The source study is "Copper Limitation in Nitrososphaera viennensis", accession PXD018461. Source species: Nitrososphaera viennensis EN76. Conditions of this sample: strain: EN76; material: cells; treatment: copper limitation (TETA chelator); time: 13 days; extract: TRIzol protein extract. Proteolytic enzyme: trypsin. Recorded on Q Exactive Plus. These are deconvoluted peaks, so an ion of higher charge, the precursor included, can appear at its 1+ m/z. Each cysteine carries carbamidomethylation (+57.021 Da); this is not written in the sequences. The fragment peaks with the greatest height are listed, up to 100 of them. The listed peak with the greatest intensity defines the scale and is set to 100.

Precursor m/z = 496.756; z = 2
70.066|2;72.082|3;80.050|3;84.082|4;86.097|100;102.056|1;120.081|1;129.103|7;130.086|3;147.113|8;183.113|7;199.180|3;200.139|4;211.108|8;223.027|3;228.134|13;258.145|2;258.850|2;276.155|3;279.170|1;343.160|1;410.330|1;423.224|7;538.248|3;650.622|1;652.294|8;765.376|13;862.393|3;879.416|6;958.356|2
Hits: {"LNLNDFEK": "secure, 99%"}
Mods: none
Elemental formula: C44H69N11O15
Share of listed intensity explained: 87%
Bonds covered: 7 of 7
From protein: Dihydroxy-acid dehydratase (ilvD, A0A060HN71)
Protein positions: 287-294
Precursor neutral mass: 991.497 Da
Order taken from the database: none
Matched peaks:
84.082 imm. K-NH3
86.097 imm. L/I
102.056 imm. E
120.081 imm. F
129.103 y1-H2O
130.086 y1-NH3
147.113 y1
200.139 a2
211.108 b2-NH3
228.134 b2
258.145 y2-H2O
276.155 y2
343.160 internal LND
423.224 y3
538.248 y4
652.294 y5
765.376 y6
862.393 y7-NH3
879.416 y7